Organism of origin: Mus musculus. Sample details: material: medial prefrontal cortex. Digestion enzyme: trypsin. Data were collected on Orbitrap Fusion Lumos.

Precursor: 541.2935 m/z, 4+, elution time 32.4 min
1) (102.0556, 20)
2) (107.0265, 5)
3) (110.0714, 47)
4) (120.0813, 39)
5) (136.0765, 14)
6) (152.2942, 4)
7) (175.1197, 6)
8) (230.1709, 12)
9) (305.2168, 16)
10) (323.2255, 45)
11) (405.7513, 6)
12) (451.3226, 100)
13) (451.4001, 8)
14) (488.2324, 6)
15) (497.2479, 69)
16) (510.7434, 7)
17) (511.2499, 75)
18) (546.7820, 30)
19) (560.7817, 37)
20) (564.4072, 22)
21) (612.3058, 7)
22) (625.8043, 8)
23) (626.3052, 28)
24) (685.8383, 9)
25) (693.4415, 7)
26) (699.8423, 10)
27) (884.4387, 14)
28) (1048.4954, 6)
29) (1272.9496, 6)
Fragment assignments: 451.3226 y1 | 564.4072 y2 | 693.4415 y3 | 884.4387 b5 | 511.2499 b6++ | 560.7817 b7++ | 626.3052 b8++ | 699.8423 b9++ | 102.0556 imm. E | 110.0714 imm. H | 120.0813 imm. F | 305.2168 intact tag
Rank 1: [TMTpro]-FSQC[Carbamidomethyl]GHVMFAEIK[TMTpro] - 99%
Molecular formula: C85[13C]14H154N20[15N]4O25S2
Monoisotopic mass: 2161.1309 Da
Precursor error: +6.4 ppm
Bond coverage: 8 of 12
Organism: Mus musculus
Measured neutral mass: 2161.145 Da